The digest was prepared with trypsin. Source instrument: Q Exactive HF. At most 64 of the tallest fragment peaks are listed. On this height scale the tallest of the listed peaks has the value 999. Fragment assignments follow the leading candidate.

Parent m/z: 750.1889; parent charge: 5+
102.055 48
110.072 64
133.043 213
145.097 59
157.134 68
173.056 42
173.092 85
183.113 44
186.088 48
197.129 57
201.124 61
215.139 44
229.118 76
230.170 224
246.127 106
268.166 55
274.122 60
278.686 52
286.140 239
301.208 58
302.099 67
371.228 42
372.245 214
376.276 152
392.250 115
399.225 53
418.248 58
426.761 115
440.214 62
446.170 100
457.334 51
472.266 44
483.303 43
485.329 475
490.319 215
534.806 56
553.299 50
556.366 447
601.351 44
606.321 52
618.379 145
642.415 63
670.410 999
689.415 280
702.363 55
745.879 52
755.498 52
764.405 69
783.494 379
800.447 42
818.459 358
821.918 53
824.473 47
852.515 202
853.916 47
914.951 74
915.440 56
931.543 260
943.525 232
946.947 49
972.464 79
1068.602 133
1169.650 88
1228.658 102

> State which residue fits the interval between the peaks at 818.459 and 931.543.
With a residue mass of 113.084, leucine or isoleucine (L/I) matches the gap of 113.084.

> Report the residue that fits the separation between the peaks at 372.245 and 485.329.
The interval measures 113.084 and matches leucine or isoleucine (L/I), residue mass 113.084.

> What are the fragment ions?
E immonium 102.055
H immonium 110.072
C(cam) immonium 133.043
internal TA-28 145.097
internal GD 173.056
internal TA 173.092
internal AN 186.088
internal IT-18 197.129
internal DL-28 201.124
internal IT 215.139
internal DL 229.118
intact tag 230.170
internal LC[+57.0215]-28 246.127
internal LC[+57.0215] 274.122
internal IGD 286.140
b(1) 301.208
internal DGE 302.099
b(2) 372.245
y(1) 376.276
internal IGDL 399.225
internal C[+57.0215]IGD 446.170
a(3) 457.334
b(3) 485.329
y(2) 490.319
y(7)(2+) 534.806
b(4) 556.366
y(3)-17 601.351
y(3) 618.379
a(5) 642.415
b(5) 670.410
y(4) 689.415
y(10)(2+) 702.363
y(11)(2+) 745.879
a(6) 755.498
b(6) 783.494
y(5)-18 800.447
y(5) 818.459
y(13)-64(2+) 821.918
y(13)(2+) 853.916
y(15)-64(2+) 914.951
y(6) 931.543
b(7) 943.525
y(15)(2+) 946.947
y(7) 1068.602
y(8) 1169.650
b(10) 1228.658

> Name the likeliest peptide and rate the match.
  [+229.1629]-AAIANLC[+57.0215]IGDLITAIDGEDTSSM[+15.9949]THLEAQNK[+229.1629] - near certain, 99%

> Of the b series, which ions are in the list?
b1, b2, b3, b4, b5, b6, b7 and b10.

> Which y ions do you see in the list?
y1, y2, y3, y4, y5, y6, y7, y8, y10, y11, y13 and y15.

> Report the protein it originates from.
PDZ and LIM domain protein 1 (Pdlim1, O70400), residues 39 to 69.